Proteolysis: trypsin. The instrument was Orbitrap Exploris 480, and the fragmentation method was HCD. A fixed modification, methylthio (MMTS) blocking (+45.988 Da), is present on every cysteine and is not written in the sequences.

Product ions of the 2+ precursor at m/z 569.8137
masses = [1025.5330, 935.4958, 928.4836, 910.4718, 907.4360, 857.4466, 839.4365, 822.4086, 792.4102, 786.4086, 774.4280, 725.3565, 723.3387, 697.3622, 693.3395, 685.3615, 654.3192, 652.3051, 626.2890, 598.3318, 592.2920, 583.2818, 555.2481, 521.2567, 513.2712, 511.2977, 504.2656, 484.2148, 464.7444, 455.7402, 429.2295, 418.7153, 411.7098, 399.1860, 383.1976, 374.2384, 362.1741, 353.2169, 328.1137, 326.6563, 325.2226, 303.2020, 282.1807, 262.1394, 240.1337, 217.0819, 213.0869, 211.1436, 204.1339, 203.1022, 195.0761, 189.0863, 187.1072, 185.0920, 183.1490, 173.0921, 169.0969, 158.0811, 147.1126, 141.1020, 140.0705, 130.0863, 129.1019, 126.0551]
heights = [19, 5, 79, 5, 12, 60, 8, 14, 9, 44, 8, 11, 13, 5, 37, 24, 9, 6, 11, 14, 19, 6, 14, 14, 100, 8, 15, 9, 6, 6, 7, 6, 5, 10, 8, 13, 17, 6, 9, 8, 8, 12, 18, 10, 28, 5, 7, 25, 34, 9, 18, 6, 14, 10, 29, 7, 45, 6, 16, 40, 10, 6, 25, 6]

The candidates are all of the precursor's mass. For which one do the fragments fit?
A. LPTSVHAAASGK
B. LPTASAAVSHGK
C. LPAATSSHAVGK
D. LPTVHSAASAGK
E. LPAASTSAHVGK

C, LPAATSSHAVGK.

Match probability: 0.99
Identified fragments: {"129.10": "y1-H2O", "130.09": "y1-NH3", "141.10": "PA-CO internal", "147.11": "y1", "169.10": "PA internal", "173.09": "AT internal", "183.15": "a2", "187.11": "y2-NH3", "189.09": "TS internal", "204.13": "y2", "211.14": "b2", "240.13": "PAA internal", "282.18": "b3", "303.20": "y3", "325.22": "a4", "353.22": "b4", "374.24": "y4", "383.20": "b8++", "418.72": "b9++", "429.23": "y9++", "455.74": "y10-H2O++", "464.74": "y10++", "504.27": "y11-H2O++", "511.30": "y5", "513.27": "y11++", "598.33": "y6", "685.36": "y7", "786.41": "y8", "839.44": "y9-H2O", "857.45": "y9", "910.47": "y10-H2O", "928.48": "y10", "935.50": "b10", "1025.53": "y11"}
Probably mixed in: ETDVTASTADK, 2+, precursor 569.27. Ions: y2 262.14, y5 521.26, y6 592.29, y7 693.34, y8 792.41, y9 907.44